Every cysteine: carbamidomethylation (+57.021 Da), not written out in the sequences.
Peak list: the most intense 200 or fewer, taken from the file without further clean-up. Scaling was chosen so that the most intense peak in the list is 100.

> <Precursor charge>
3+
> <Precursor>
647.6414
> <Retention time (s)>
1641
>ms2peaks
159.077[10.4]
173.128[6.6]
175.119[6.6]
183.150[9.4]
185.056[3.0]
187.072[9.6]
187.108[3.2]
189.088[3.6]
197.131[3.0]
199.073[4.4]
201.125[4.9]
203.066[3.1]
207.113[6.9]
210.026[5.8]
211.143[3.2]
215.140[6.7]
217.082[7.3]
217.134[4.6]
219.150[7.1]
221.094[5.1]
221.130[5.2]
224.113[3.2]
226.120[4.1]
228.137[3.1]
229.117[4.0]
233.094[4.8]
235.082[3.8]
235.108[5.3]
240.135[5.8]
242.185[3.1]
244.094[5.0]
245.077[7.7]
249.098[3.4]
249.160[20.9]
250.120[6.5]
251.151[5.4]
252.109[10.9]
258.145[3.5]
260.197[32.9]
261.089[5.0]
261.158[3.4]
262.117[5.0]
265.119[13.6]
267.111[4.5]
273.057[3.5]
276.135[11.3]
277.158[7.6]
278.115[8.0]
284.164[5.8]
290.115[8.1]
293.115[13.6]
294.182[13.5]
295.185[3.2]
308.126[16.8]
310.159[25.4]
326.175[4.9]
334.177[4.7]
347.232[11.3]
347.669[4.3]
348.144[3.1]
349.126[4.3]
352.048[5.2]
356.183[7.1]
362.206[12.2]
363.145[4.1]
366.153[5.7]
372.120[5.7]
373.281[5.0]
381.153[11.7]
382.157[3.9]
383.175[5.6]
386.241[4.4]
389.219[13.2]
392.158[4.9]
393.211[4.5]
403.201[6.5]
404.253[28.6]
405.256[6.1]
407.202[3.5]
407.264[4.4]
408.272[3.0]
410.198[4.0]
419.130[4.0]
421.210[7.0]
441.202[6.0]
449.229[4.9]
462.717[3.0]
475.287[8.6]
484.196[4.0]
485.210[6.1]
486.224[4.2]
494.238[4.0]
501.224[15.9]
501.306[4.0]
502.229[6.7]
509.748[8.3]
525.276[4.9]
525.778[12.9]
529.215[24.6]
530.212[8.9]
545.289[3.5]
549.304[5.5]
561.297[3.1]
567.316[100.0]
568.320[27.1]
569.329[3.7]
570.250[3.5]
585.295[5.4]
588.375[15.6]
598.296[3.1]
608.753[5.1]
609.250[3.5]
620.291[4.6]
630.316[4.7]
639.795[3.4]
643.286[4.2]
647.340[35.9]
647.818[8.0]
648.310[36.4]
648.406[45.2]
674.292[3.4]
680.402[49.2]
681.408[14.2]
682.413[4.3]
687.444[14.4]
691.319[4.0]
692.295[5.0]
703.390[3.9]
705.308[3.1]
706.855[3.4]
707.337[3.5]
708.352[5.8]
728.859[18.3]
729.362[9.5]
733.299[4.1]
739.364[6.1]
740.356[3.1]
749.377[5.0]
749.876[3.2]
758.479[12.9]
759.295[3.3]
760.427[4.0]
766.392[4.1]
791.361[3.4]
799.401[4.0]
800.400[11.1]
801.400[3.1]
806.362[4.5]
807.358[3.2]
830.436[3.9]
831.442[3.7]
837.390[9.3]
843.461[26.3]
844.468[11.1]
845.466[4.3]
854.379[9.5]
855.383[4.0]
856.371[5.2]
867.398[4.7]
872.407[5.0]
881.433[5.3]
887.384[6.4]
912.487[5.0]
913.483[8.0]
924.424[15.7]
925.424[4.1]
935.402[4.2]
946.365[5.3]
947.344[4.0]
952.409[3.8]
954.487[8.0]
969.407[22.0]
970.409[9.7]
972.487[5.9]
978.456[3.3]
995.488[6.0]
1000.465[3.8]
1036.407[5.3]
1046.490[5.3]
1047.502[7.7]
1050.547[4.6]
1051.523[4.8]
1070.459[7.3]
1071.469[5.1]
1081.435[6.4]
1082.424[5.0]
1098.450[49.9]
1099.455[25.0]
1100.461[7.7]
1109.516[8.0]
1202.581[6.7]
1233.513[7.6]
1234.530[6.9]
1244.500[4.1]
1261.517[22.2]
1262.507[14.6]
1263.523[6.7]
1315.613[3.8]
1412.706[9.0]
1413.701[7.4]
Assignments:
260.20 y2
347.23 y3
404.25 y4
567.32 y5
284.16 y5(2+)
680.40 y6
843.46 y7
972.49 y8
1202.58 y10
1412.71 y12
706.86 y12(2+)
278.12 b2
392.16 b3
529.22 b4
739.36 b6
854.38 b7
969.41 b8
485.21 b8(2+)
1098.45 b9
1261.52 b10
242.19 y2-18
386.24 y4-18
549.30 y5-18
954.49 y8-18
766.39 y13-18(2+)
261.09 b2-17
1081.44 b9-17
1244.50 b10-17
250.12 a2
501.22 a4
1070.46 a9
173.13 SL-28 internal
183.15 PI-28 internal
201.13 SL internal
211.14 PI internal
217.08 DE-28 internal
221.09 YG internal
224.11 NH-28 internal
229.12 ID internal
240.14 GSL-18 internal
245.08 DE internal
249.16 YI-28 internal
252.11 NH internal
258.15 GSL internal
265.12 EY-28 internal
277.16 YI internal
290.12 YGS-18 internal
293.12 EY internal
308.13 YGS internal
326.18 PID internal
334.18 IYG internal
366.15 NNH internal
421.21 IYGS internal
441.20 PIDD internal
405.26 y4 13C
502.23 a4 13C
568.32 y5 13C
681.41 y6 13C
682.41 y6 13C2
844.47 y7 13C
845.47 y7 13C2
855.38 b7 13C
970.41 b8 13C
1071.47 a9 13C
1099.46 b9 13C
1100.46 b9 13C2
1413.70 y12 13C
Candidate: YNNHPIDDEYIYGSLK - 99%
Modifications: none
Elemental formula: C88H125N21O29
Precursor mass error: +3.7 ppm
Bond coverage: 12 of 15
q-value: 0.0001
Measured neutral mass: 1939.902 Da

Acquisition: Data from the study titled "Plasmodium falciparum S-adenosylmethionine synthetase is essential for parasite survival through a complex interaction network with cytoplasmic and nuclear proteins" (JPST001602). Sample conditions: organism: Plasmodium falciparum; strain: NF54; extract: streptavidin pull-down of biotinylated proteins; method: nanoLC-MS/MS Orbitrap Exploris 480 DDA positive mode. Digested with trypsin. Fragmentation type: HCD.